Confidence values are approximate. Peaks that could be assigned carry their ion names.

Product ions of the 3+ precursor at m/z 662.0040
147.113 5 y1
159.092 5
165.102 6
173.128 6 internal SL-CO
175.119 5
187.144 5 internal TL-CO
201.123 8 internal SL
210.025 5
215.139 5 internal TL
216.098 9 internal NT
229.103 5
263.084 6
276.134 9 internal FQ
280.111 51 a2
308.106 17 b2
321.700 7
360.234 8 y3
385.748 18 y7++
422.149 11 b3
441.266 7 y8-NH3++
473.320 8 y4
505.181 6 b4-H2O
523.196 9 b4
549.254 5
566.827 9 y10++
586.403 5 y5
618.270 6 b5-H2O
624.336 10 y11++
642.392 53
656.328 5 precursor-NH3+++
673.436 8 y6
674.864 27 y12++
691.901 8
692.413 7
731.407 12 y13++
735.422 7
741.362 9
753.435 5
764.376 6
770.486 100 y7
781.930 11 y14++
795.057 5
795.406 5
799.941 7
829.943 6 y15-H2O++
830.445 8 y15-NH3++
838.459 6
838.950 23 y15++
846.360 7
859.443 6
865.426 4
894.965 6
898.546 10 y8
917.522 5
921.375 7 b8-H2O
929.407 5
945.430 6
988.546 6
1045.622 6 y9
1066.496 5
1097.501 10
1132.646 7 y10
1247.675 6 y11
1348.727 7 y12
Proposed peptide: C(cam)FNTLTN(deam)SFQPSLLGRK
Match probability: 0.99
Competing matches: none close
Mods: carbamidomethylation on C1 and deamidation on N7; Chemical formula: C87H138N24O27S; Precursor error: +0.9 ppm; Protein match: Double-stranded RNA-specific adenosine deaminase (ADAR, P55265); Stretches of unproven order: C1-F2, G15-R16

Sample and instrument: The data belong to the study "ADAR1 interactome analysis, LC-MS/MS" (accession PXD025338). Sample organism: Homo sapiens. Conditions of this sample: strain: HEK-293T; material: cells. Protease for the digest: trypsin. Instrument and fragmentation method: Q Exactive, HCD.